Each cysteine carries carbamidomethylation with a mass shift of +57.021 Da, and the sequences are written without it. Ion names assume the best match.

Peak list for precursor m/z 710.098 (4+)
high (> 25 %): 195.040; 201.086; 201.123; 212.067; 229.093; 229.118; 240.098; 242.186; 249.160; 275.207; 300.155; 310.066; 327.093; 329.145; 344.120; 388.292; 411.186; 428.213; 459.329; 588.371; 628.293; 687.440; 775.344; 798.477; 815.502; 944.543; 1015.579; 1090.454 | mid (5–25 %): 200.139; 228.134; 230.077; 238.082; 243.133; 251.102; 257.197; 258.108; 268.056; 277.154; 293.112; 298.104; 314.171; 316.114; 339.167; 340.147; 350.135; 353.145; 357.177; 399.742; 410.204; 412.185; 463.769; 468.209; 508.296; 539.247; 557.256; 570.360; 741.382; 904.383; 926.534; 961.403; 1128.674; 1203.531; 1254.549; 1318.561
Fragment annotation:
275.207 → y2
388.292 → y3
459.329 → y4
588.371 → y5
687.440 → y6
815.502 → y7
944.543 → y8
1015.579 → y9
508.296 → y9++
229.093 → b2
344.120 → b3
257.197 → y2-H2O
570.360 → y5-H2O
798.477 → y7-NH3
399.742 → y7-NH3++
926.534 → y8-H2O
463.769 → y8-H2O++
212.067 → b2-NH3
327.093 → b3-NH3
200.139 → int QV-CO
201.086 → int AE
201.123 → int DL-CO
228.134 → int QV
229.118 → int DL
230.077 → int ND
240.098 → int EQ-H2O
242.186 → int IK
243.133 → int LE
249.160 → int YL-CO
258.108 → int EQ
277.154 → int YL
293.112 → int EY
298.104 → int EGE-H2O
300.155 → int IEG
314.171 → int LAE
316.114 → int EGE
329.145 → int AEQ
339.167 → int EQV-H2O
350.135 → int GEY
357.177 → int EQV
428.213 → int AEQV
Rank 1: NNDLEM(+15.99)THFIEGEYLAEQVEAIKK, probability 90%
Formula: C124H193N31O43S
Calculated monoisotopic mass: 2836.3589 Da
Share of listed intensity explained: 73%
Measured neutral mass: 2836.363 Da

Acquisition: Proteins were cut into peptides with trypsin. Fragmentation | HCD.